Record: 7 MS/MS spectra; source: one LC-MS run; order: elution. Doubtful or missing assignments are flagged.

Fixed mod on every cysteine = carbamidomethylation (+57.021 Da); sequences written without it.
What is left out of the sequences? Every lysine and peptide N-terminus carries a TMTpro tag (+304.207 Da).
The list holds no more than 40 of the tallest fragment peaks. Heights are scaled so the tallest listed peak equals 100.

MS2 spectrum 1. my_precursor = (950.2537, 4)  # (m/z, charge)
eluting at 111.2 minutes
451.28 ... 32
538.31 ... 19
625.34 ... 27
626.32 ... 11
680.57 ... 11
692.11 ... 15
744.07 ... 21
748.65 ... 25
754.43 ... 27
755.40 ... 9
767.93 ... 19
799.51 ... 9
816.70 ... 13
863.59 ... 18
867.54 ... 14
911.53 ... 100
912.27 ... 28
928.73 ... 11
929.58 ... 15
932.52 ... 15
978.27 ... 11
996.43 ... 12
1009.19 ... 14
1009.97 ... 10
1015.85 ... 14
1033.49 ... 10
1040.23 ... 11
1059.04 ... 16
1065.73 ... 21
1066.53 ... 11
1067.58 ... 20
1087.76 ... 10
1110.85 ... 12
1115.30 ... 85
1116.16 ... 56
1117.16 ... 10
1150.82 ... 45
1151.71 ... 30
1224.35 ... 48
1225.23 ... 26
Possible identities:
  LLGIHCQNAALTEMCLVAFGNLAELESSK (very high)
Modifications: only the fixed ones
Calculated mass: 3796.9811 Da
Cleavages seen: 16 of 28
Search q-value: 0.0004
Source protein: Rap1 GTPase-GDP dissociation stimulator 1 (RAP1GDS1, P52306)
Measured neutral mass: 3796.986 Da
Labelled peaks:
451.28 ... 32 <y1>
538.31 ... 19 <y2>
625.34 ... 27 <y3>
626.32 ... 11 <y3 iso1>
680.57 ... 11 <unassigned>
692.11 ... 15 <b10++>
744.07 ... 21 <unassigned>
748.65 ... 25 <b11++>
754.43 ... 27 <y4>
755.40 ... 9 <y4 iso1>
767.93 ... 19 <unassigned>
799.51 ... 9 <unassigned>
816.70 ... 13 <unassigned>
863.59 ... 18 <b13++>
867.54 ... 14 <y5>
911.53 ... 100 <unassigned>
912.27 ... 28 <unassigned>
928.73 ... 11 <unassigned>
929.58 ... 15 <unassigned>
932.52 ... 15 <unassigned>
978.27 ... 11 <unassigned>
996.43 ... 12 <y6>
1009.19 ... 14 <b15++>
1009.97 ... 10 <unassigned>
1015.85 ... 14 <unassigned>
1033.49 ... 10 <y25+++>
1040.23 ... 11 <unassigned>
1059.04 ... 16 <unassigned>
1065.73 ... 21 <b16++>
1066.53 ... 11 <unassigned>
1067.58 ... 20 <y7>
1087.76 ... 10 <unassigned>
1110.85 ... 12 <unassigned>
1115.30 ... 85 <b17++>
1116.16 ... 56 <unassigned>
1117.16 ... 10 <unassigned>
1150.82 ... 45 <b18++>
1151.71 ... 30 <unassigned>
1224.35 ... 48 <b19++>
1225.23 ... 26 <unassigned>

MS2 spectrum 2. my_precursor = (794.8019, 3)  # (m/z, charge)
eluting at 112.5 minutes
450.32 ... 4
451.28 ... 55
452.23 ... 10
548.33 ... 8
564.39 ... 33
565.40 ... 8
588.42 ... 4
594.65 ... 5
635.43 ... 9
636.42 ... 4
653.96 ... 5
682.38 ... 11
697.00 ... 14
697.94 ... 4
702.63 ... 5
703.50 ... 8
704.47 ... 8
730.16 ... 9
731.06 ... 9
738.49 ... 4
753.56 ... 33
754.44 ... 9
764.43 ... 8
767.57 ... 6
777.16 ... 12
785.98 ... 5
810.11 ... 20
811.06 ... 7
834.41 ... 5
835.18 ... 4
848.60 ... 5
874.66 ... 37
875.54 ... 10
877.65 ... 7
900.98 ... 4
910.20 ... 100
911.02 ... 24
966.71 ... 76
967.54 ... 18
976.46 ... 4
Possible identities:
  LANPLYTEWILEAIK (very high)
Modifications: only the fixed ones
Calculated mass: 2381.3856 Da
Cleavages seen: 7 of 14
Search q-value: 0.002
Source protein: Histone acetyltransferase KAT6A (KAT6A, Q92794)
Measured neutral mass: 2381.384 Da
Labelled peaks:
450.32 ... 4 <unassigned>
451.28 ... 55 <y1>
452.23 ... 10 <y1 iso1>
548.33 ... 8 <unassigned>
564.39 ... 33 <y2>
565.40 ... 8 <y2 iso1>
588.42 ... 4 <unassigned>
594.65 ... 5 <unassigned>
635.43 ... 9 <y3>
636.42 ... 4 <y3 iso1>
653.96 ... 5 <unassigned>
682.38 ... 11 <b4-H2O>
697.00 ... 14 <b9++>
697.94 ... 4 <unassigned>
702.63 ... 5 <unassigned>
703.50 ... 8 <unassigned>
704.47 ... 8 <unassigned>
730.16 ... 9 <unassigned>
731.06 ... 9 <unassigned>
738.49 ... 4 <unassigned>
753.56 ... 33 <b10++>
754.44 ... 9 <unassigned>
764.43 ... 8 <y4>
767.57 ... 6 <unassigned>
777.16 ... 12 <unassigned>
785.98 ... 5 <unassigned>
810.11 ... 20 <b11++>
811.06 ... 7 <unassigned>
834.41 ... 5 <unassigned>
835.18 ... 4 <unassigned>
848.60 ... 5 <unassigned>
874.66 ... 37 <b12++>
875.54 ... 10 <unassigned>
877.65 ... 7 <y5>
900.98 ... 4 <b13-H2O++>
910.20 ... 100 <b13++>
911.02 ... 24 <unassigned>
966.71 ... 76 <b14++>
967.54 ... 18 <unassigned>
976.46 ... 4 <b6>

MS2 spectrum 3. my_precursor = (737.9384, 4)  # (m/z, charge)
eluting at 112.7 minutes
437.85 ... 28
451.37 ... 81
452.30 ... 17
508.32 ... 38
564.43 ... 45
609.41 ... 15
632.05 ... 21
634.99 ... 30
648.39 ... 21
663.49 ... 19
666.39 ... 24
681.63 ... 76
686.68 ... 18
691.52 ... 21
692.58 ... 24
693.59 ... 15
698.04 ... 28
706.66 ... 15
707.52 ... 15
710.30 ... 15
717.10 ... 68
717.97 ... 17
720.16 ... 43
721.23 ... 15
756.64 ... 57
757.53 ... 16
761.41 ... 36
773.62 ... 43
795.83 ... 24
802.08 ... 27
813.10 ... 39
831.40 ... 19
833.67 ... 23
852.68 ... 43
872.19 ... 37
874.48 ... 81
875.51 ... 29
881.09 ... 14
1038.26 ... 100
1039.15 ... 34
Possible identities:
  NALTGLPPGLFQASATLDTLVLK (high)
Modifications: only the fixed ones
Calculated mass: 2947.7243 Da
Cleavages seen: 6 of 22
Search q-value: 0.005
Source protein: Leucine-rich alpha-2-glycoprotein (LRG1, P02750)
Measured neutral mass: 2947.724 Da
Labelled peaks:
437.85 ... 28 <unassigned>
451.37 ... 81 <y1>
452.30 ... 17 <y1 iso1>
508.32 ... 38 <unassigned>
564.43 ... 45 <y2>
609.41 ... 15 <unassigned>
632.05 ... 21 <unassigned>
634.99 ... 30 <unassigned>
648.39 ... 21 <unassigned>
663.49 ... 19 <y3>
666.39 ... 24 <unassigned>
681.63 ... 76 <unassigned>
686.68 ... 18 <unassigned>
691.52 ... 21 <unassigned>
692.58 ... 24 <unassigned>
693.59 ... 15 <unassigned>
698.04 ... 28 <unassigned>
706.66 ... 15 <unassigned>
707.52 ... 15 <unassigned>
710.30 ... 15 <unassigned>
717.10 ... 68 <unassigned>
717.97 ... 17 <unassigned>
720.16 ... 43 <unassigned>
721.23 ... 15 <unassigned>
756.64 ... 57 <unassigned>
757.53 ... 16 <unassigned>
761.41 ... 36 <b5>
773.62 ... 43 <unassigned>
795.83 ... 24 <unassigned>
802.08 ... 27 <unassigned>
813.10 ... 39 <unassigned>
831.40 ... 19 <unassigned>
833.67 ... 23 <unassigned>
852.68 ... 43 <unassigned>
872.19 ... 37 <b15++>
874.48 ... 81 <b6>
875.51 ... 29 <b6 iso1>
881.09 ... 14 <unassigned>
1038.26 ... 100 <y17++>
1039.15 ... 34 <unassigned>

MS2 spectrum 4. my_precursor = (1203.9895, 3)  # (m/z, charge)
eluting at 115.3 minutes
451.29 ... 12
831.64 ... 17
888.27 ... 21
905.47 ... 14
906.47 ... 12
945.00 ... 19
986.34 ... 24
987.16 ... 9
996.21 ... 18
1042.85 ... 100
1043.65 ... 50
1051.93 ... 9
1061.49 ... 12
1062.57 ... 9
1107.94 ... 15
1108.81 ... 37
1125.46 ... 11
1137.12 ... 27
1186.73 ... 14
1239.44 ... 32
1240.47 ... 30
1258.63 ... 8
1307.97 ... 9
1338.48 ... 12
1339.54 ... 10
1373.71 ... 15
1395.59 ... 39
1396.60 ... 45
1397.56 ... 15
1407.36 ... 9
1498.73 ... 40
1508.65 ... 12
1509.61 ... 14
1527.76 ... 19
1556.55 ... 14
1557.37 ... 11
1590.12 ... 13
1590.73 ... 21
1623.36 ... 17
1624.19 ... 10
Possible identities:
  MVVTAVGVNSQTGIILTLLGVNEDDEGEK (high)
Modifications: only the fixed ones
Calculated mass: 3608.9468 Da
Cleavages seen: 12 of 28
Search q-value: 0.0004
Source protein: Plasma membrane calcium-transporting ATPase 4 (ATP2B4, P23634)
Measured neutral mass: 3608.947 Da
Labelled peaks:
451.29 ... 12 <y1>
831.64 ... 17 <b14++>
888.27 ... 21 <b15++>
905.47 ... 14 <b6>
906.47 ... 12 <unassigned>
945.00 ... 19 <b16++>
986.34 ... 24 <unassigned>
987.16 ... 9 <unassigned>
996.21 ... 18 <y6>
1042.85 ... 100 <b18-H2O++>
1043.65 ... 50 <unassigned>
1051.93 ... 9 <b18++>
1061.49 ... 12 <b8>
1062.57 ... 9 <b8 iso1>
1107.94 ... 15 <b19++>
1108.81 ... 37 <unassigned>
1125.46 ... 11 <y7>
1137.12 ... 27 <b20++>
1186.73 ... 14 <unassigned>
1239.44 ... 32 <y8>
1240.47 ... 30 <y8 iso1>
1258.63 ... 8 <unassigned>
1307.97 ... 9 <b23++>
1338.48 ... 12 <y9>
1339.54 ... 10 <y9 iso1>
1373.71 ... 15 <b11-NH3>
1395.59 ... 39 <y10>
1396.60 ... 45 <unassigned>
1397.56 ... 15 <unassigned>
1407.36 ... 9 <unassigned>
1498.73 ... 40 <unassigned>
1508.65 ... 12 <y11>
1509.61 ... 14 <unassigned>
1527.76 ... 19 <unassigned>
1556.55 ... 14 <unassigned>
1557.37 ... 11 <unassigned>
1590.12 ... 13 <unassigned>
1590.73 ... 21 <unassigned>
1623.36 ... 17 <unassigned>
1624.19 ... 10 <unassigned>

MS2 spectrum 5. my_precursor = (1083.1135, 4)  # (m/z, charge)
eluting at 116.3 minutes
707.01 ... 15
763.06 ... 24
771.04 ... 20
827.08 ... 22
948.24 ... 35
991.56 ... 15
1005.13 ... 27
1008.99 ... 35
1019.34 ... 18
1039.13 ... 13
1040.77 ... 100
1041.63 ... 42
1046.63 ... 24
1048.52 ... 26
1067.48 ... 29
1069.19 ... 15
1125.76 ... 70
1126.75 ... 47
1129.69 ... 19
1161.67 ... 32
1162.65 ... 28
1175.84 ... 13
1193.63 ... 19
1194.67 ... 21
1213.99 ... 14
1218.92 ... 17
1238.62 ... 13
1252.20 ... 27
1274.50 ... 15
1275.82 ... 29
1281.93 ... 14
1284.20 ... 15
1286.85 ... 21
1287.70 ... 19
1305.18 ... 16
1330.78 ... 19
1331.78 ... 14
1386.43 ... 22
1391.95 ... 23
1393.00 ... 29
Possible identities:
  IAELEMGLLHLQQNIEIPEISLPIHPM(ox)ITNVAK (high)
Modifications: oxidation on M27
Calculated mass: 4328.4137 Da
Cleavages seen: 12 of 32
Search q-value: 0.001
Source protein: Cytoplasmic dynein 1 heavy chain 1 (DYNC1H1, Q14204)
Measured neutral mass: 4328.425 Da
Labelled peaks:
707.01 ... 15 <unassigned>
763.06 ... 24 <b11++>
771.04 ... 20 <y11++>
827.08 ... 22 <b12++>
948.24 ... 35 <b14++>
991.56 ... 15 <b6>
1005.13 ... 27 <unassigned>
1008.99 ... 35 <unassigned>
1019.34 ... 18 <y24+++>
1039.13 ... 13 <unassigned>
1040.77 ... 100 <y16++>
1041.63 ... 42 <unassigned>
1046.63 ... 24 <unassigned>
1048.52 ... 26 <b7>
1067.48 ... 29 <unassigned>
1069.19 ... 15 <b16++>
1125.76 ... 70 <b17++>
1126.75 ... 47 <unassigned>
1129.69 ... 19 <unassigned>
1161.67 ... 32 <b8 or y18++>
1162.65 ... 28 <unassigned>
1175.84 ... 13 <unassigned>
1193.63 ... 19 <y8>
1194.67 ... 21 <unassigned>
1213.99 ... 14 <unassigned>
1218.92 ... 17 <unassigned>
1238.62 ... 13 <b19++>
1252.20 ... 27 <unassigned>
1274.50 ... 15 <unassigned>
1275.82 ... 29 <unassigned>
1281.93 ... 14 <unassigned>
1284.20 ... 15 <unassigned>
1286.85 ... 21 <unassigned>
1287.70 ... 19 <unassigned>
1305.18 ... 16 <unassigned>
1330.78 ... 19 <y9>
1331.78 ... 14 <y9 iso1>
1386.43 ... 22 <b22-H2O++>
1391.95 ... 23 <unassigned>
1393.00 ... 29 <unassigned>

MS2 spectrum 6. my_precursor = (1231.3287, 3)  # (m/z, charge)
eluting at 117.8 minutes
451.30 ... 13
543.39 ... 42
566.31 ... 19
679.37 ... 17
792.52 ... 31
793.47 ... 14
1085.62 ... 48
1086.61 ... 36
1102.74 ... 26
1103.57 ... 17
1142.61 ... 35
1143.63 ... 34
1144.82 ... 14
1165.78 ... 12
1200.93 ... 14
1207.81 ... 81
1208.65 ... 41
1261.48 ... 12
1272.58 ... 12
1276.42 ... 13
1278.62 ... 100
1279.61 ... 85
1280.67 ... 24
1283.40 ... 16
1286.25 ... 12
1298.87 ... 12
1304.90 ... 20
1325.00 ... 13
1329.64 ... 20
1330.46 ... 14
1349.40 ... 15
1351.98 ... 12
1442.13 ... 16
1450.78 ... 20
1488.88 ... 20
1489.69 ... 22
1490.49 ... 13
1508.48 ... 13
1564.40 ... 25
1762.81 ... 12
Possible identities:
  FNIGGPTSSIPILCSYFFDEGPPVLLDK (high)
Modifications: only the fixed ones
Calculated mass: 3690.9505 Da
Cleavages seen: 6 of 27
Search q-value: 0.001
Source protein: Retinol-binding protein 3 (RBP3, P10745)
Measured neutral mass: 3690.964 Da
Labelled peaks:
451.30 ... 13 <y1>
543.39 ... 42 <y7++>
566.31 ... 19 <y2 or b2>
679.37 ... 17 <y3 or b3>
792.52 ... 31 <y4>
793.47 ... 14 <unassigned>
1085.62 ... 48 <y7>
1086.61 ... 36 <y7 iso1>
1102.74 ... 26 <y16++>
1103.57 ... 17 <unassigned>
1142.61 ... 35 <y8>
1143.63 ... 34 <unassigned>
1144.82 ... 14 <unassigned>
1165.78 ... 12 <unassigned>
1200.93 ... 14 <unassigned>
1207.81 ... 81 <y18++>
1208.65 ... 41 <unassigned>
1261.48 ... 12 <unassigned>
1272.58 ... 12 <unassigned>
1276.42 ... 13 <unassigned>
1278.62 ... 100 <b10>
1279.61 ... 85 <b10 iso1>
1280.67 ... 24 <unassigned>
1283.40 ... 16 <unassigned>
1286.25 ... 12 <unassigned>
1298.87 ... 12 <y20-H2O++>
1304.90 ... 20 <unassigned>
1325.00 ... 13 <unassigned>
1329.64 ... 20 <unassigned>
1330.46 ... 14 <unassigned>
1349.40 ... 15 <unassigned>
1351.98 ... 12 <unassigned>
1442.13 ... 16 <unassigned>
1450.78 ... 20 <unassigned>
1488.88 ... 20 <b12>
1489.69 ... 22 <b12 iso1>
1490.49 ... 13 <unassigned>
1508.48 ... 13 <unassigned>
1564.40 ... 25 <unassigned>
1762.81 ... 12 <unassigned>

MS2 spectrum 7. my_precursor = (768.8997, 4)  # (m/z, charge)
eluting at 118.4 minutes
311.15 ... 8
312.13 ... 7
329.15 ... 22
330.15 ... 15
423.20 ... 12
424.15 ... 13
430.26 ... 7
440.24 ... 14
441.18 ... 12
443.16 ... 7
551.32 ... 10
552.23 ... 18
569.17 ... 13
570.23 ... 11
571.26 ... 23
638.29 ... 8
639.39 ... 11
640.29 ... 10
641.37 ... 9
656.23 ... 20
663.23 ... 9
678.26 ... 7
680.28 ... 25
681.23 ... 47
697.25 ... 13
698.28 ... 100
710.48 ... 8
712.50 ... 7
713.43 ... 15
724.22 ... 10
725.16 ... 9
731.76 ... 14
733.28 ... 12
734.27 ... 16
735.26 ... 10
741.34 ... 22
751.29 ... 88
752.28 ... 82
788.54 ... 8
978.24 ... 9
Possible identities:
  NQYCTFNDDIQGTASVAVAGLLAALR (low)
Measured neutral mass: 3071.570 Da
Labelled peaks:
311.15 ... 8 <unassigned>
312.13 ... 7 <unassigned>
329.15 ... 22 <unassigned>
330.15 ... 15 <unassigned>
423.20 ... 12 <unassigned>
424.15 ... 13 <unassigned>
430.26 ... 7 <y4>
440.24 ... 14 <unassigned>
441.18 ... 12 <unassigned>
443.16 ... 7 <unassigned>
551.32 ... 10 <unassigned>
552.23 ... 18 <unassigned>
569.17 ... 13 <unassigned>
570.23 ... 11 <unassigned>
571.26 ... 23 <unassigned>
638.29 ... 8 <y6-H2O>
639.39 ... 11 <y6-NH3>
640.29 ... 10 <unassigned>
641.37 ... 9 <unassigned>
656.23 ... 20 <unassigned>
663.23 ... 9 <unassigned>
678.26 ... 7 <unassigned>
680.28 ... 25 <unassigned>
681.23 ... 47 <unassigned>
697.25 ... 13 <unassigned>
698.28 ... 100 <unassigned>
710.48 ... 8 <b3>
712.50 ... 7 <unassigned>
713.43 ... 15 <y7>
724.22 ... 10 <unassigned>
725.16 ... 9 <unassigned>
731.76 ... 14 <unassigned>
733.28 ... 12 <unassigned>
734.27 ... 16 <unassigned>
735.26 ... 10 <unassigned>
741.34 ... 22 <unassigned>
751.29 ... 88 <unassigned>
752.28 ... 82 <unassigned>
788.54 ... 8 <b10++>
978.24 ... 9 <y20++>

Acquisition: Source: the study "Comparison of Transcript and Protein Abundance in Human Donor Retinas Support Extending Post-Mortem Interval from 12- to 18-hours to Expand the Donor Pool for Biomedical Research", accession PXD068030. The specimen is from Homo sapiens. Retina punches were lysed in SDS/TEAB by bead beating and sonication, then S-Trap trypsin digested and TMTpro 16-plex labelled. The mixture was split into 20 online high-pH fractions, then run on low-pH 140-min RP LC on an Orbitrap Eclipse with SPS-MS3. Conditions of this sample: material: retina (macular punch inferior to fovea); mixed in multiplex: post-mortem interval 12 h and 18 h, 7 donors; fraction: high pH fraction 34% acetonitrile. Proteins were cut into peptides with trypsin. Acquisition details: instrument Orbitrap Eclipse, fragmentation CID. Low-resolution MS/MS; allow 0.5 m/z on fragment masses.